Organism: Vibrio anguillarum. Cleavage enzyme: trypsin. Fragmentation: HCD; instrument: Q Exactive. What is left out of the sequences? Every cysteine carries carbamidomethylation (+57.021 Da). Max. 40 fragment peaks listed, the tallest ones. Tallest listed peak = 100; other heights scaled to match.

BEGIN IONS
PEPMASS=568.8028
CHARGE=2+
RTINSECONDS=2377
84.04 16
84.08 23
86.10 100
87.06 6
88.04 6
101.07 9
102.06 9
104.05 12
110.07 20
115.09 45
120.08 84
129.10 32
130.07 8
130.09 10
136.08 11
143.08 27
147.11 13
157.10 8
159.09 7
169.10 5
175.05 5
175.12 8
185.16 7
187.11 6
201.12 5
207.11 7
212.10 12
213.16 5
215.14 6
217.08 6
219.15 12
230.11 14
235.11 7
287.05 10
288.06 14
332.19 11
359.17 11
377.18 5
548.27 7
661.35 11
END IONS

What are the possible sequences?
1. [Carbamyl]-VSFVITDGQK	high, 85%

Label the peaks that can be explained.
* 147.11 = y1
* 332.19 = y3
* 548.27 = y5
* 661.35 = y6
* 143.08 = b1
* 230.11 = b2
* 377.18 = b3
* 129.10 = y1-18
* 130.09 = y1-17
* 212.10 = b2-18
* 359.17 = b3-18
* 115.09 = a1
* 185.16 = int VI-28
* 207.11 = int SF-28
* 213.16 = int VI
* 215.14 = int IT
* 217.08 = int TD
* 235.11 = int SF
* 84.04 = imm Q-17
* 84.08 = imm K-17
* 86.10 = imm L/I
* 88.04 = imm D
* 101.07 = imm Q
* 120.08 = imm F

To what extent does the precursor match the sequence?
Theoretical m/z 568.8009; mass error +3.3 ppm.

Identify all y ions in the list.
y1, y3, y5 and y6.

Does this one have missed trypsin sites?
Zero missed sites.